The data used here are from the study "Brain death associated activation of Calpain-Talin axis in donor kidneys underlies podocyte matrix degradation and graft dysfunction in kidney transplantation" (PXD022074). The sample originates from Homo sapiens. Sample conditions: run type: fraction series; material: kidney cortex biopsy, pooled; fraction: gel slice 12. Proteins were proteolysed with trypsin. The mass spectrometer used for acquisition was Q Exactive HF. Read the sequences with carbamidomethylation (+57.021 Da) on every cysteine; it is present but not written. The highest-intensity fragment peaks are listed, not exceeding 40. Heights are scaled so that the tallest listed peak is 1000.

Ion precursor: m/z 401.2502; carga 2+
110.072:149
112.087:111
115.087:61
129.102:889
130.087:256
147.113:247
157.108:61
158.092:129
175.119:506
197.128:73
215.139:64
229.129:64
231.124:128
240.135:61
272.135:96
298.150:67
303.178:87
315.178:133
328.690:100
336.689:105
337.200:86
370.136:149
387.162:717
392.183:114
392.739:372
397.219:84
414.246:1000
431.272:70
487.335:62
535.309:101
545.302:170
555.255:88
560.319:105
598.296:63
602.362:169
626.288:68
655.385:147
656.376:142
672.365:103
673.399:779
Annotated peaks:
R-NH3 immonium: 112.087
y1-H2O: 129.102
y1-NH3: 130.087
y1: 147.113
y6-NH3^2+: 328.690
y6^2+: 337.200
prec-NH3^2+: 392.739
y4: 487.335
y5: 602.362
b6: 655.385
y6-NH3: 656.376
y6: 673.399
What it could be:
* KADRLAK	secure, 98%
Theoretical neutral mass: 800.4868 Da
Explained intensity: 42%
Precursor neutral mass: 800.486 Da
Residues the ladder does not order: R4-A6